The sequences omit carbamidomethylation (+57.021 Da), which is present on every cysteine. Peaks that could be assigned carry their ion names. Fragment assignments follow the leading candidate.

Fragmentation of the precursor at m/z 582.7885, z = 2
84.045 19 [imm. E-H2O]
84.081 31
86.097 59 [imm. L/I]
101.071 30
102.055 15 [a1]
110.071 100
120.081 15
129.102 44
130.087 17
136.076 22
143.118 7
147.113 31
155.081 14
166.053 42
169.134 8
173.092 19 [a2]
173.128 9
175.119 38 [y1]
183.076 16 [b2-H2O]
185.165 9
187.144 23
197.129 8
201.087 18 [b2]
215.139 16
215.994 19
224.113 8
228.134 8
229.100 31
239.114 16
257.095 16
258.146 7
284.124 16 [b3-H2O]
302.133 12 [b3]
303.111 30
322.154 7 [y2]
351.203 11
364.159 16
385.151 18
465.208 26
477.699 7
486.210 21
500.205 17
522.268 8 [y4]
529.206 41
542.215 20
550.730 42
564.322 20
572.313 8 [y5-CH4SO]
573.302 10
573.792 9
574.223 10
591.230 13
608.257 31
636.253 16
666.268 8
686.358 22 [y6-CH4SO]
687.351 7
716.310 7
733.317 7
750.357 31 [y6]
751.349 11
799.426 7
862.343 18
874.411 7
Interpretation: EATLNNSLM(ox)R [0.99]
Formula: C46H81N15O18S
Monoisotopic mass: 1163.5605 Da
Intensity explained: 23%
Source protein: Kinesin family member 13B (Kif13b, A0A286YCV9)
Location: 676-685

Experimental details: This one is from Mus musculus. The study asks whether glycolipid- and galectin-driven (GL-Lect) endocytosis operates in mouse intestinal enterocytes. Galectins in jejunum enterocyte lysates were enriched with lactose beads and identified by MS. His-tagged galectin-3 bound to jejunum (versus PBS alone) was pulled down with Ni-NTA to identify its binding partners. Recorded for this sample: strain: C57BL/6; material: jejunum enterocytes. The sample was digested using trypsin. Tandem mass spectra were obtained by HCD.